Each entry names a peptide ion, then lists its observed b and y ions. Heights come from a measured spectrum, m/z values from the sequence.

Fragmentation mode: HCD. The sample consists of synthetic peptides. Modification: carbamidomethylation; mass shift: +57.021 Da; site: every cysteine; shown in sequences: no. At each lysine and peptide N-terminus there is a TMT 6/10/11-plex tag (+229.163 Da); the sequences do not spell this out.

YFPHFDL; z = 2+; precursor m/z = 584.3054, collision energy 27
132.10[1] "y1";
247.13[4] "y2";
387.71[100] "b4^2+";
393.23[3] "b1";
394.20[8] "y3";
461.24[35] "b5^2+";
518.76[90] "b6^2+";
531.26[3] "y4";
540.30[32] "b2";
628.31[5] "y5";
637.35[10] "b3";
774.41[22] "b4"

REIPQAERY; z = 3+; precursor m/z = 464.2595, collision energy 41
182.08[14] "y1";
193.64[63] "b1^2+";
258.16[96] "b2^2+";
314.70[28] "b3^2+";
338.18[29] "y2";
363.23[24] "b4^2+";
382.19[7] "y6^2+";
386.27[16] "b1";
427.26[100] "b5^2+";
462.78[27] "b6^2+";
467.22[15] "y3";
503.25[46] "y8^2+";
515.31[32] "b2";
527.30[36] "b7^2+";
538.26[67] "y4";
628.40[10] "b3";
666.32[50] "y5";
725.45[3] "b4";
763.37[85] "y6";
853.51[11] "b5";
876.46[11] "y7";
924.55[3] "b6";
1005.50[6] "y8";
1053.59[2] "b7"

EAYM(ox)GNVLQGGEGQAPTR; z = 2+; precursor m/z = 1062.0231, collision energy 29
175.12[22] "y1";
276.17[2] "y2";
359.21[100] "b1";
373.22[52] "y3";
430.25[83] "b2";
444.26[25] "y4";
572.32[6] "y5";
593.31[77] "b3";
629.34[84] "y6";
740.35[25] "b4";
758.38[8] "y7";
797.37[9] "b5";
815.40[20] "y8";
847.40[29] "y16^2+";
872.42[71] "y9";
911.41[23] "b6";
1000.48[60] "y10";
1010.48[31] "b7";
1113.56[71] "y11";
1123.57[36] "b8";
1212.63[22] "y12";
1251.62[25] "b9";
1326.68[18] "y13";
1365.67[7] "b11";
1383.70[59] "y14";
1494.71[15] "b12";
1530.73[14] "y15";
1551.73[3] "b13";
1679.79[6] "b14";
1693.80[10] "y16";
1750.83[10] "b15";
1764.83[10] "y17"

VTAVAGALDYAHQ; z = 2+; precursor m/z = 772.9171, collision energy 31
147.08[4] "y1";
284.14[100] "y2";
329.24[27] "b1";
355.17[23] "y3";
430.29[10] "b2";
501.32[21] "b3";
518.24[17] "y4";
600.39[52] "b4";
633.26[8] "y5";
671.43[40] "b5";
699.88[96] "b12^2+";
728.45[27] "b6";
746.35[4] "y6";
799.49[48] "b7";
874.41[6] "y8";
912.57[27] "b8";
945.44[6] "y9";
1027.60[90] "b9";
1044.51[2] "y10";
1115.55[2] "y11";
1190.66[40] "b10";
1216.60[8] "y12";
1261.70[100] "b11"

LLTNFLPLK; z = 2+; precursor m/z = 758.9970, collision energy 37
343.25[42] "b1";
376.28[32] "y1";
456.34[28] "b2";
489.36[4] "y2";
557.39[14] "b3";
586.41[100] "y3";
671.43[25] "b4";
699.50[20] "y4";
818.50[42] "b5";
846.57[9] "y5";
931.58[38] "b6";
960.61[9] "y6";
1028.63[2] "b7";
1061.66[14] "y7";
1141.72[4] "b8";
1174.74[10] "y8"